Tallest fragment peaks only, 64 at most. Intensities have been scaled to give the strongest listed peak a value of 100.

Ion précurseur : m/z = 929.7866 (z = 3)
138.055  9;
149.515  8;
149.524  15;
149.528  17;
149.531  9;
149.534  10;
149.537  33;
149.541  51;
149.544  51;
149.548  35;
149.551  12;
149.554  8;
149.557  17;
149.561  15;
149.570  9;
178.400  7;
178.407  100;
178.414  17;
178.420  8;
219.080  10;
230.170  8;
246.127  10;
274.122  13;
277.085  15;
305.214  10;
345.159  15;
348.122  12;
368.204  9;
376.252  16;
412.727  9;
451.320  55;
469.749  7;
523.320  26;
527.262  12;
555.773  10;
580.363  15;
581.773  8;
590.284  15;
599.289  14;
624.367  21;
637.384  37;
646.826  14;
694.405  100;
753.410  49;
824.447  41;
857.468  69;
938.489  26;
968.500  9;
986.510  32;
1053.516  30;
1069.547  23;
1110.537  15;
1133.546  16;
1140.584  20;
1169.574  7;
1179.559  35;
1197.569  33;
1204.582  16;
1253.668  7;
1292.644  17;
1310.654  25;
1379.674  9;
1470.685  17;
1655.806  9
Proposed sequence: [TMTpro]-AFTEANDGSLC[Carbamidomethyl]LAM[Oxidation]EYGGEK[TMTpro]
Confidence: 99%
Formula: C107[13C]14H189N25[15N]4O41S2
Precursor error: -0.3 ppm
Share of listed intensity explained: 60%
Bond coverage: 19 of 19
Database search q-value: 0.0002
Source protein: Lymphokine-activated killer T-cell-originated protein kinase (PBK, Q96KB5)
Position in protein: 102-121
Taxon: Homo sapiens
Stretches of unproven order: none
Peaks accounted for:
138.055  9 (?);
149.515  8 (?);
149.524  15 (?);
149.528  17 (?);
149.531  9 (?);
149.534  10 (?);
149.537  33 (?);
149.541  51 (?);
149.544  51 (?);
149.548  35 (?);
149.551  12 (?);
149.554  8 (?);
149.557  17 (?);
149.561  15 (?);
149.570  9 (?);
178.400  7 (?);
178.407  100 (?);
178.414  17 (?);
178.420  8 (?);
219.080  10 (int. AM[Oxidation]);
230.170  8 (?);
246.127  10 (int. LC[Carbamidomethyl]-CO);
274.122  13 (int. LC[Carbamidomethyl]);
277.085  15 (int. M[Oxidation]E);
305.214  10 (whole tag);
345.159  15 (int. C[Carbamidomethyl]LA);
348.122  12 (int. AM[Oxidation]E);
368.204  9 (?);
376.252  16 (b1+);
412.727  9 (?);
451.320  55 (y1+);
469.749  7 (?);
523.320  26 (b2+);
527.262  12 (?);
555.773  10 (?);
580.363  15 (y2+);
581.773  8 (?);
590.284  15 (?);
599.289  14 (?);
624.367  21 (b3+);
637.384  37 (y3+);
646.826  14 (?);
694.405  100 (y4+);
753.410  49 (b4+);
824.447  41 (b5+);
857.468  69 (y5+);
938.489  26 (b6+);
968.500  9 (y6-H2O+);
986.510  32 (y6+);
1053.516  30 (b7+);
1069.547  23 (y7-CH4SO+);
1110.537  15 (b8+);
1133.546  16 (y7+);
1140.584  20 (y8-CH4SO+);
1169.574  7 (a9+);
1179.559  35 (b9-H2O+);
1197.569  33 (b9+);
1204.582  16 (y8+);
1253.668  7 (y9-CH4SO+);
1292.644  17 (b10-H2O+);
1310.654  25 (b10+);
1379.674  9 (?);
1470.685  17 (b11+);
1655.806  9 (?)

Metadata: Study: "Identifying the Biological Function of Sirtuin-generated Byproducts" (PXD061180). The sample was taken from Homo sapiens. Experimental condition: strain: HCT116; material: cell lysate; extract: soluble fraction after 48-58 °C heat gradient; multiplexed treatments: water control, O-acetyl-ADP-ribose, ADP-ribose, nicotinamide, NAD, AMP (1 mM each). Digest: trypsin. Acquisition: HCD on Orbitrap Fusion Lumos.